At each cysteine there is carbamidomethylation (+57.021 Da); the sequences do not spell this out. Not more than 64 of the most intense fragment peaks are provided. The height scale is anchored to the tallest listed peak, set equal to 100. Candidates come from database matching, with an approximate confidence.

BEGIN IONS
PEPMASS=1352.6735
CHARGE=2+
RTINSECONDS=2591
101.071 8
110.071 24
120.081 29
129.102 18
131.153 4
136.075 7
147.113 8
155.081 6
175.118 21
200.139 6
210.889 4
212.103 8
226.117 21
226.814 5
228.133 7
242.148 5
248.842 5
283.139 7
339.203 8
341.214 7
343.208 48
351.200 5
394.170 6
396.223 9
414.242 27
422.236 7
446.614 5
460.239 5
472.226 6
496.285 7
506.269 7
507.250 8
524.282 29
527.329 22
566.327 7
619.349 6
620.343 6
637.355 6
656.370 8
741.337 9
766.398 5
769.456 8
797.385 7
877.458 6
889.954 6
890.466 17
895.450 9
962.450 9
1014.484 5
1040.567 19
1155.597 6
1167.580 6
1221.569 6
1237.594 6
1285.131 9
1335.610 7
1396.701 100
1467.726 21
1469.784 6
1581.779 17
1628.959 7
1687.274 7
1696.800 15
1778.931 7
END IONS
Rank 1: GAGPQLLEELDNAPGSDAAELELAPAR 99%
Modified residues: none
Chemical formula: C115H186N32O43
Calculated mass: 2703.3352 Da
Bond coverage: 17 of 26
Protein match: Zinc finger HIT domain-containing protein 2 (ZNHIT2, Q9UHR6)
Residues: 134-160
Species: Homo sapiens
Fragment ions:
mz,ion
101.071,a2
155.081,internal GP
175.118,y1
226.117,internal PQ
242.148,internal QL
283.139,b4
339.203,internal PQL
343.208,y3
394.170,b5-NH3
396.223,internal GPQL
414.242,y4
496.285,a6
506.269,b6-H2O
507.250,b6-NH3
524.282,b6
527.329,y5
619.349,b7-H2O
620.343,b7-NH3
637.355,b7
656.370,y6
766.398,b8
769.456,y7
895.450,b9
1040.567,y10
1155.597,y11
1237.594,b12
1396.701,y14
1467.726,y15
1581.779,y16
1696.800,y17

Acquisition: The sample was prepared from Homo sapiens. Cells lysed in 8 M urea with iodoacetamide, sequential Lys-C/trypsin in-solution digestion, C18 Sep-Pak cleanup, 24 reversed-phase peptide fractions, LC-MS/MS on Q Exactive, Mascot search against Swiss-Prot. The sample: run type: fraction series; strain: HCCLM3; material: cells; health: hepatocellular carcinoma; method: Q Exactive, data-dependent LC-MS/MS. Fragmentation was carried out by HCD.